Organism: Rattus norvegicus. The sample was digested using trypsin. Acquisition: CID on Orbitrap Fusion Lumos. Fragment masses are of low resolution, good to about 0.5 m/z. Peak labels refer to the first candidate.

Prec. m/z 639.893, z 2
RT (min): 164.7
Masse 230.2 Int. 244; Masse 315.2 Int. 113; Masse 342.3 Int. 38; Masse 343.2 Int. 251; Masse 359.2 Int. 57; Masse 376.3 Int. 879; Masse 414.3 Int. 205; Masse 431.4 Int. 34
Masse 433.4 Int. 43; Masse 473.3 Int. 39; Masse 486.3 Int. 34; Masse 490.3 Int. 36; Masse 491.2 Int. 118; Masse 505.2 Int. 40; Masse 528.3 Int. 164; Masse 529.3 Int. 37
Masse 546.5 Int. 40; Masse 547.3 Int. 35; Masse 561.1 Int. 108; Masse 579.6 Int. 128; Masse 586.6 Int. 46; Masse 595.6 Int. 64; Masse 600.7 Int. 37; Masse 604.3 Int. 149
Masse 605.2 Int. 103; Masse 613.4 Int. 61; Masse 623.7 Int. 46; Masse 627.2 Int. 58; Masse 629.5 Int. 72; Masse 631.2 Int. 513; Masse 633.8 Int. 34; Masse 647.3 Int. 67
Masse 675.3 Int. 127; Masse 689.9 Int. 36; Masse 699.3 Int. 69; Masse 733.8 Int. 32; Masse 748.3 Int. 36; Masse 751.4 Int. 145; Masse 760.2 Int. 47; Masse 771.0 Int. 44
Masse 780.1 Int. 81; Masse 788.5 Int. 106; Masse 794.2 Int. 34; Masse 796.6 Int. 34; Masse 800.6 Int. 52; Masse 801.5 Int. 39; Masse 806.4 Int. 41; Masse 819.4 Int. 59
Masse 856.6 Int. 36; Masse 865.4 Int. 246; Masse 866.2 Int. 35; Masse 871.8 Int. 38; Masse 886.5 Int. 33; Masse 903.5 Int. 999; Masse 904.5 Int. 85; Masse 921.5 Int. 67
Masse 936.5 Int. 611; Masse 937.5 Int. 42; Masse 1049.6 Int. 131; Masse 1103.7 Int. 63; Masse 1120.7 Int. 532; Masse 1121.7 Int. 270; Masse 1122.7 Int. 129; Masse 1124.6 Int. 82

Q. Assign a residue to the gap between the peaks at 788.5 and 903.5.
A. gap=115.0; residue=aspartate (D); residue mass=115.0

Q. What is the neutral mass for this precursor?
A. 1277.771 Da, obtained as 2 × (m/z − 1.00728).

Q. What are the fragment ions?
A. 903.5 (b6), 376.3 (y1), 936.5 (y6), 631.2 (prec-H2O++), 343.2 (b1), 865.4 (y5), 414.3 (b2), 528.3 (b3), 604.3 (y3), 751.4 (y4), 675.3 (b4), 491.2 (y2), 315.2 (a1), 788.5 (b5), 904.5 (b6 isotope), 359.2 (y1-NH3), 433.4 (y5++), 937.5 (y6 isotope), 473.3 (y2-H2O), 529.3 (b3 isotope), 886.5 (b6-NH3)

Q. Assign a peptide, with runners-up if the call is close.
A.
- [+229.1629]-IANFLDK[+229.1629]	0.99